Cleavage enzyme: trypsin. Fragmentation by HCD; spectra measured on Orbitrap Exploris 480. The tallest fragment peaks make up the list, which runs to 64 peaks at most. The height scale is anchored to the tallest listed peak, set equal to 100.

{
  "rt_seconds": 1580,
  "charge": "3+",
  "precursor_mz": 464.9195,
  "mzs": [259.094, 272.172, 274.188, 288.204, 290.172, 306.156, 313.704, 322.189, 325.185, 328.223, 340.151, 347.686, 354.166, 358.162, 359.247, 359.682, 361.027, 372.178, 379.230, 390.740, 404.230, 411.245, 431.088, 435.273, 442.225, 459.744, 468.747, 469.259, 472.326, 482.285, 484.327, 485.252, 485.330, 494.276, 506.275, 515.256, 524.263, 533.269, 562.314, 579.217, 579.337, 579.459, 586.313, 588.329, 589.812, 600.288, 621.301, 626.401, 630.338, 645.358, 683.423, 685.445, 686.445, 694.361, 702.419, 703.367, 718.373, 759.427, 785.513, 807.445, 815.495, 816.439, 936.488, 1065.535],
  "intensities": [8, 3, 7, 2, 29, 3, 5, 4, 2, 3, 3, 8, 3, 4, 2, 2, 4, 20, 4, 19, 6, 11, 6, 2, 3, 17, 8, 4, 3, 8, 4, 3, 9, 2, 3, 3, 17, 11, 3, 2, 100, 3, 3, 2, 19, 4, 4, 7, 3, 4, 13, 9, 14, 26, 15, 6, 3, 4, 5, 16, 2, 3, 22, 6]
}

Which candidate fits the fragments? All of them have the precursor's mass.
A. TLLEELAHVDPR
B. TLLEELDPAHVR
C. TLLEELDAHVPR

The answer is B. Ion matches (b and y): 12 for A, 16 for B and 14 for C.

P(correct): 0.99
Fragment ions:
internal-EE 259.094
y2 274.188
y5^2+ 290.172
internal-PAH 306.156
b3 328.223
internal-ELD-H2O 340.151
y6^2+ 347.686
internal-LEE-H2O 354.166
internal-ELD 358.162
internal-LEE 372.178
y7^2+ 404.230
y3 411.245
y8-H2O^2+ 459.744
y8^2+ 468.747
y4 482.285
y9-H2O^2+ 524.263
y9^2+ 533.269
y5-NH3 562.314
y5 579.337
b5 586.313
y10^2+ 589.812
y6 694.361
y7 807.445
y8 936.488
y9 1065.535
Apparently also in the isolation window: ALHLLEPDFSPR (3+, m/z 465.59): y2 272.172, b3 322.189, b4 435.273, y4 506.275, y5 621.301